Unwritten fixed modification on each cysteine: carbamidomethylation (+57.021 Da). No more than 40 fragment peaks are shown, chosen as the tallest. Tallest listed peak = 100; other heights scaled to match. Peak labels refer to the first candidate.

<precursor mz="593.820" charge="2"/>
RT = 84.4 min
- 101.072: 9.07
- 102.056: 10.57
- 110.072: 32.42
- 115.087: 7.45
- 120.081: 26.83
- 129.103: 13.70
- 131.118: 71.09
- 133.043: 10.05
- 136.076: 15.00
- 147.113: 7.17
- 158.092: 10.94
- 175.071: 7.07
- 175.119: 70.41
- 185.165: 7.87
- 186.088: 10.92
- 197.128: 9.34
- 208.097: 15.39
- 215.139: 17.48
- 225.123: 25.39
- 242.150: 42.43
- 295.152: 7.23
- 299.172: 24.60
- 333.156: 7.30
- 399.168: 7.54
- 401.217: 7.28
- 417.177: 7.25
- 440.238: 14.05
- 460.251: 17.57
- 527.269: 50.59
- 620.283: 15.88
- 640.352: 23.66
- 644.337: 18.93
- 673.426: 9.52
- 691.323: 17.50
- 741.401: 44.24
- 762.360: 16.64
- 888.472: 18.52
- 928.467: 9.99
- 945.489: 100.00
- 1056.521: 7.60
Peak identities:
175.119: y1
440.238: y4
527.269: y5
640.352: y6
741.401: y7
888.472: y8
945.489: y9
242.150: b2
299.172: b3
158.092: y1-NH3
295.152: y2-NH3
928.467: y9-NH3
1056.521: y10-NH3
225.123: b2-NH3
186.088: internal QG
197.128: internal TI-H2O
215.139: internal TI
333.156: internal QGF
101.072: imm Q
110.072: imm H
120.081: imm F
Call: LQGFTISGAHR [99%]
Molecular formula: C52H83N17O15
Share of listed intensity explained: 67%
Bonds covered: 7 of 10
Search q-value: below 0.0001
From protein: TonB-dependent vitamin B12 receptor (L490_4280, A0ABR4RIZ5)
Position in protein: 482-492
Order taken from the database: L1-Q2, G8-H10

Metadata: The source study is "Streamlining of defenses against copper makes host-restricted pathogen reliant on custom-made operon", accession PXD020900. This sample is of Bordetella bronchiseptica origin. Conditions of this sample: material: cells; medium: Stainer-Scholte medium. The proteins underwent trypsin digestion. Mass spectrometer: Q Exactive.